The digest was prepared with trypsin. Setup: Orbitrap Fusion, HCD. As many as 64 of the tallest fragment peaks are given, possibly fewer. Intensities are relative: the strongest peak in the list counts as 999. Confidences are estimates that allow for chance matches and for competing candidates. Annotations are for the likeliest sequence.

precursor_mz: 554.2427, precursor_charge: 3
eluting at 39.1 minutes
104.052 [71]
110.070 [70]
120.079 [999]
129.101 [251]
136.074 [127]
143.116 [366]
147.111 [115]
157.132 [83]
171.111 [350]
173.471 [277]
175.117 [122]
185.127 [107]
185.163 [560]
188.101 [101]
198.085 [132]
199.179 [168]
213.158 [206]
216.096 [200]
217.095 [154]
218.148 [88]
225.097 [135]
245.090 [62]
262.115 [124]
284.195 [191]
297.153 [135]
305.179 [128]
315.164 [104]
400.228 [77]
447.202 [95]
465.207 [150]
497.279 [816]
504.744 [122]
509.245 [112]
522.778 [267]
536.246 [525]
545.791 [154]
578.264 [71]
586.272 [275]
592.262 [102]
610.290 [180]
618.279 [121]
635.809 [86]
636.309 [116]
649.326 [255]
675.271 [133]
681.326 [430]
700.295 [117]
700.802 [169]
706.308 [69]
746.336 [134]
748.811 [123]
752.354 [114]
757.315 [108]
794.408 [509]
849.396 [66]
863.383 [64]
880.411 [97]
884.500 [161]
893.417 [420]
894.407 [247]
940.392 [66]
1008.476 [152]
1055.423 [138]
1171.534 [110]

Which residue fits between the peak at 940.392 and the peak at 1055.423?
The peaks are 115.031 apart, matching aspartate (D) with residue mass 115.027.

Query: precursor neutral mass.
Result 1659.706 Da; calc: (m/z − 1.00728) × 3.

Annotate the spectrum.
y1 at 147.111 | y2 at 218.148 | y3 at 305.179 | y4 at 465.207 | y5 at 536.246 | y6 at 649.326 | y8 at 940.392 | y9 at 1055.423 | y10++ at 592.262 | y12++ at 700.295 | y13++ at 757.315 | b2 at 262.115 | y1-H2O at 129.101 | y4-H2O at 447.202 | y13-NH3++ at 748.811 | b2-NH3 at 245.090 | imm. M at 104.052 | imm. F at 120.079 | y12++ isotope at 700.802

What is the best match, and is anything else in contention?
FNTDKDC[Carbamidomethyl]MIAC[Carbamidomethyl]SAK
Confidence: firm

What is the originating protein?
BPTI Kunitz domain-containing-like protein (ROHU_033651, A0A498L9S5), residues 67 to 80.

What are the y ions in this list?
y1, y2, y3, y4, y5, y6, y8, y9, y10, y12 and y13.

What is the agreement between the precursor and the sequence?
The error is +0.5 ppm relative to the theoretical m/z of 554.2424.

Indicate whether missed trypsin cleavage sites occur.
1, on the C-terminal side of K5.